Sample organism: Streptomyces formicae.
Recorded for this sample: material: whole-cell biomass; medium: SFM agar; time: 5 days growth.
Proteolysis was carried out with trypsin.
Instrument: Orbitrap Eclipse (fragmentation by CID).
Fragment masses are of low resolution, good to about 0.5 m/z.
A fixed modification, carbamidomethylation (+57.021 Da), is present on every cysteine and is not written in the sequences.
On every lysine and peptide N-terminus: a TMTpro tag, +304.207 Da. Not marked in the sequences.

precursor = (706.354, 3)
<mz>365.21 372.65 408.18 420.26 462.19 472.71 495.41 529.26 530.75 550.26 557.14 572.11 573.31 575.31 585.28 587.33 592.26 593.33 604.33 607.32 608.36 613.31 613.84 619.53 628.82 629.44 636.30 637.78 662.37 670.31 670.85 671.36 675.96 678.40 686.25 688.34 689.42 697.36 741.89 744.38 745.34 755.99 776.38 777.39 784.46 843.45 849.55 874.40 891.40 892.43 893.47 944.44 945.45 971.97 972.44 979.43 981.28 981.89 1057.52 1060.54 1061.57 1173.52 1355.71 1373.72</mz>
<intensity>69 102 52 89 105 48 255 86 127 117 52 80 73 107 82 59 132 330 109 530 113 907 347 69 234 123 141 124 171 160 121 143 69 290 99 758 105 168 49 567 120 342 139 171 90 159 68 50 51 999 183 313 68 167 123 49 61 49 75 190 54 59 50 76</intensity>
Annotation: 550.26 y4, 607.32 y5 +G, 744.38 y6 +H, 372.65 y6(2+), 843.45 y7 +V, 944.44 y8 +T, 472.71 y8(2+), 1057.52 y9 +L, 613.31 y11(2+) +PA, 670.85 y12(2+) +D, 849.55 y15(2+) +IED, 420.26 b1 +D, 662.37 b3 +IE, 777.39 b4 +D, 892.43 b5 +D, 495.41 b6(2+) +P, 1060.54 b7 +A, 530.75 b7(2+), 1173.52 b8 +L, 587.33 b8(2+), 637.78 b9(2+) +T, 1373.72 b10 +V, 755.99 b11(2+) +H, 784.46 b12(2+) +G, 971.97 b15(2+) +PYD, 604.33 y11-H2O(2+), 874.40 b5-H2O, 628.82 b9-H2O(2+), 1355.71 b10-H2O, 678.40 b10-H2O(2+), 529.26 y9(2+) or y14(3+), 608.36 y5 M+1, 745.34 y6 M+1, 893.47 b5 M+1, 945.45 y8 M+1, 1061.57 b7 M+1
Top hit: DIEDDPALTVHGPYDR, very strong
Molecular formula: C86[13C]7H142N22[15N]2O32
Calculated mass: 2116.0398 Da
Intensity explained: 66%
Bond coverage: 12 of 15
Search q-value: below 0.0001
Precursor neutral mass: 2116.040 Da
Stretches of unproven order: I2-E3, P13-D15